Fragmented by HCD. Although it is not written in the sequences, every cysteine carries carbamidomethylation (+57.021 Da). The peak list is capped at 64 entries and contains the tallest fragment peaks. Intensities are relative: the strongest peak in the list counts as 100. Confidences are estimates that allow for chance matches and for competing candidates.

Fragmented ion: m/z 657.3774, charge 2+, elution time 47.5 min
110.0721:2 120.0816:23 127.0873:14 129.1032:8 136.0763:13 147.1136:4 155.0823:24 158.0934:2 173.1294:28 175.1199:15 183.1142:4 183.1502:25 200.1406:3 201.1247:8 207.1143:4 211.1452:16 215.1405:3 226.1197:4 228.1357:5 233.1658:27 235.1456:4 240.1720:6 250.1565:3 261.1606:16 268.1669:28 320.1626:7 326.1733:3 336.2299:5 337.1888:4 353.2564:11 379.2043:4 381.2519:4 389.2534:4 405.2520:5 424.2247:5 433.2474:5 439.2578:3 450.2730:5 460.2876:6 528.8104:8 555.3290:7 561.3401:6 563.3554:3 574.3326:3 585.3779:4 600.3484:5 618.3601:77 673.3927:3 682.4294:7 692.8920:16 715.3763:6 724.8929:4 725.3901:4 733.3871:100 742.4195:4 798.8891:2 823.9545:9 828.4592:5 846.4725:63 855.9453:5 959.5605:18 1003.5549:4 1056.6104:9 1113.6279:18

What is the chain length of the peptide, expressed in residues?
13 residues in total.

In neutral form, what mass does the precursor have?
Mass (neutral) 1312.740 Da, computed as (m/z − 1.00728) × 2.

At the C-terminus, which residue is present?
It is arginine (R).

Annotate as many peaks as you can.
y1 175.12
y3 389.25
y4 460.29
y5 561.34
y6 618.36
y7 733.39
y8 846.47
y9 959.56
y10 1056.61
y10++ 528.81
y11 1113.63
b2 201.12
y1-NH3 158.09
y6-H2O 600.35
y7-H2O 715.38
y8-H2O 828.46
b2-H2O 183.11
b4-H2O 337.19
b5-H2O 450.27
b6-H2O 563.36
a2 173.13
int GP-CO 127.09
int GP 155.08
int PL-CO 183.15
int PL 211.15
int TL 215.14
int LGP 268.17
int LGPL 381.25
int PLLD 439.26

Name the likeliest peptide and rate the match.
{"SLGPLLDGTATLR": "confident, 99%"}